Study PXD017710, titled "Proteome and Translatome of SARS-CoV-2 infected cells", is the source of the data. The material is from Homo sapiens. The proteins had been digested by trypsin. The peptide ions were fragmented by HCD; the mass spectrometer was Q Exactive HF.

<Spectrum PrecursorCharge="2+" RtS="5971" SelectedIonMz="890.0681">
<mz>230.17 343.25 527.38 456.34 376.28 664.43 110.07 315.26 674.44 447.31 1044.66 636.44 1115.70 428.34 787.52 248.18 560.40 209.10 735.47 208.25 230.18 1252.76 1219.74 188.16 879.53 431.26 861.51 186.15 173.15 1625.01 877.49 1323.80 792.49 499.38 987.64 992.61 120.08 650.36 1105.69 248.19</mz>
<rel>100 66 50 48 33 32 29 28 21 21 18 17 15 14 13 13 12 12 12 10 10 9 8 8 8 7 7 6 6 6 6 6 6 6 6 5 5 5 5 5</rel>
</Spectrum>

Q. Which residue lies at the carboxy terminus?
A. Lysine (K)

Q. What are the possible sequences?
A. [+229.1629]-LIAHAGSLLNLAK[+229.1629]
Certainty: 0.99

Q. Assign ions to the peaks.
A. {"H immonium": 110.07, "internal AH": 209.10, "whole tag": 230.17, "a1": 315.26, "b1": 343.25, "y1": 376.28, "a2": 428.34, "b7-H2O++": 431.26, "y2": 447.31, "b2": 456.34, "a3": 499.38, "b3": 527.38, "y3": 560.40, "a4": 636.44, "b4": 664.43, "y4": 674.44, "b5": 735.47, "y5": 787.52, "b6": 792.49, "b7-H2O": 861.51, "b7": 879.53, "y7": 987.64, "b8": 992.61, "y8": 1044.66, "b9": 1105.69, "y9": 1115.70, "b10": 1219.74, "y10": 1252.76, "y11": 1323.80}

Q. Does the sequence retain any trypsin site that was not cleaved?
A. Missed cleavages: none.

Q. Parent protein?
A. Nucleolar protein 58 (NOP58, Q9Y2X3), residues 298 to 310.

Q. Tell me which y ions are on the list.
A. y1, y2, y3, y4, y5, y7, y8, y9, y10 and y11.